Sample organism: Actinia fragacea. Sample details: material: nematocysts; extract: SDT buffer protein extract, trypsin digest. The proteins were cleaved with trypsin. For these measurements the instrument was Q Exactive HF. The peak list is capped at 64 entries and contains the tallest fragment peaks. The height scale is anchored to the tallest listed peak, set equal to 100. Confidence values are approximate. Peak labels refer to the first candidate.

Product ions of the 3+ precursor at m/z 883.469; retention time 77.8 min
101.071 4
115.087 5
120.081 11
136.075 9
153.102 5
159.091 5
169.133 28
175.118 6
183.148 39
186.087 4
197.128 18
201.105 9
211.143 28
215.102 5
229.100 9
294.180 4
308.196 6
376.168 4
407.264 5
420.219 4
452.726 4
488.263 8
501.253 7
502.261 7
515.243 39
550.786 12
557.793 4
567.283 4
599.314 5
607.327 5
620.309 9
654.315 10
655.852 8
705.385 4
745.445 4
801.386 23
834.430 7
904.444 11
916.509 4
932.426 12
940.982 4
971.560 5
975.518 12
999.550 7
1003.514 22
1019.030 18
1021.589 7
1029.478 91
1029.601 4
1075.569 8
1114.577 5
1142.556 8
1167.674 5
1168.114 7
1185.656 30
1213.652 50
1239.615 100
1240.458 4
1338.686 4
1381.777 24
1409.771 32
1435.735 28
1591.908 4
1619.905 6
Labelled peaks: no assignments
Leading candidate: no reliable match
Observed mass: 2647.385 Da